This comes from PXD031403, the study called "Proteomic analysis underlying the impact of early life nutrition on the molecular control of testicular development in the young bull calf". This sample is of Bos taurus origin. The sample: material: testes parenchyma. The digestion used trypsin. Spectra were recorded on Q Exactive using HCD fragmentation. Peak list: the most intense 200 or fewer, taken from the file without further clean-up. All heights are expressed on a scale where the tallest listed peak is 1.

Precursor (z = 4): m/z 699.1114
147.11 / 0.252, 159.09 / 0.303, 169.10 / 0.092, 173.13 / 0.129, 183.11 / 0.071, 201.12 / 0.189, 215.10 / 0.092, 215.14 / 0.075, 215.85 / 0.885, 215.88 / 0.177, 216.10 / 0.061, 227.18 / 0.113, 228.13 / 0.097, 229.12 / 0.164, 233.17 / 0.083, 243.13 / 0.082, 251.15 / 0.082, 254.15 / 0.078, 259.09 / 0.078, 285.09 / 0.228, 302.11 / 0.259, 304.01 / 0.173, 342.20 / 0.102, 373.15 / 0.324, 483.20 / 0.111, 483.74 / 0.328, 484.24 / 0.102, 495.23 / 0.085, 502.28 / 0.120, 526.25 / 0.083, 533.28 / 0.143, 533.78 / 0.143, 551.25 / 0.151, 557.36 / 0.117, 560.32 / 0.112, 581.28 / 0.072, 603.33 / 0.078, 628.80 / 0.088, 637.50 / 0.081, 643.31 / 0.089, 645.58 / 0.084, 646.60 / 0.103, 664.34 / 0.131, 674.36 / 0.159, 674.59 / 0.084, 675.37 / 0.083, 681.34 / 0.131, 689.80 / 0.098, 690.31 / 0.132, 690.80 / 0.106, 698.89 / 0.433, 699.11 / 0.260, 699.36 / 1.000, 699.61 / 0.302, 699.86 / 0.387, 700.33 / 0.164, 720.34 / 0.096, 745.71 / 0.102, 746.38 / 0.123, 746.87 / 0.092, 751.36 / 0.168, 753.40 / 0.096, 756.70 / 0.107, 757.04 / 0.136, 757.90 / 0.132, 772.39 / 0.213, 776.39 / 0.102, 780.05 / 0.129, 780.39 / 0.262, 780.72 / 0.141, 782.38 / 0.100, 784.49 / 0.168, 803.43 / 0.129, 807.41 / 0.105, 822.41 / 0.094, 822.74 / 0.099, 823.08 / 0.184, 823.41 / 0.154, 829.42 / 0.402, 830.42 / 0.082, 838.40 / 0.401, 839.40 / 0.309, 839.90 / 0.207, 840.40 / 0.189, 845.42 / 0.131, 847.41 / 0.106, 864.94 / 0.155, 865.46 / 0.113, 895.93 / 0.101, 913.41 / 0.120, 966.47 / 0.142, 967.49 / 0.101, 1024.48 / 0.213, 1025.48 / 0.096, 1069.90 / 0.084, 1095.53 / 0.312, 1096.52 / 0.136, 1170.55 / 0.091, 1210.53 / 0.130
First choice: VDIKAPEIHLDAPDVDVHGPDWNLK (99%)
Bonds covered: 15 of 24
Species: Bos taurus
Measured neutral mass: 2792.416 Da
Order not fixed by the main ion series: V1-D2, I3-K4, A5-I8, D11-A12, P13-D14, P20-D21, W22-N23
Labelled peaks:
m/z 829.42: y7
m/z 483.74: y8++
m/z 839.40: y15++
m/z 159.09: W immonium
m/z 780.39: y21+++ isotope
m/z 699.11: parent++++
m/z 147.11: y1
m/z 772.39: y6
m/z 839.90: y15++ isotope
m/z 840.40: y15++ 2nd isotope
m/z 864.94: b16++
m/z 533.28: y9++
m/z 966.47: y8
m/z 780.72: y21+++ 2nd isotope
m/z 757.90: b14++
m/z 845.42: b23+++
m/z 780.05: y21+++
m/z 746.38: y13++
m/z 502.28: b9++
m/z 560.32: y4
m/z 807.41: b15++
m/z 484.24: y8++ isotope
m/z 895.93: y16++
m/z 215.10: b2
m/z 643.31: y17+++
m/z 645.58: y23++++
m/z 526.25: internal-PDVDV
m/z 830.42: y7 isotope
Probable second peptide in the scan: WDAWSSLGDMTK, 2+, precursor 698.82. Ions: b2 302.11, b3 373.15, y5 551.25, y6 664.34, y7 751.36, y9 1024.48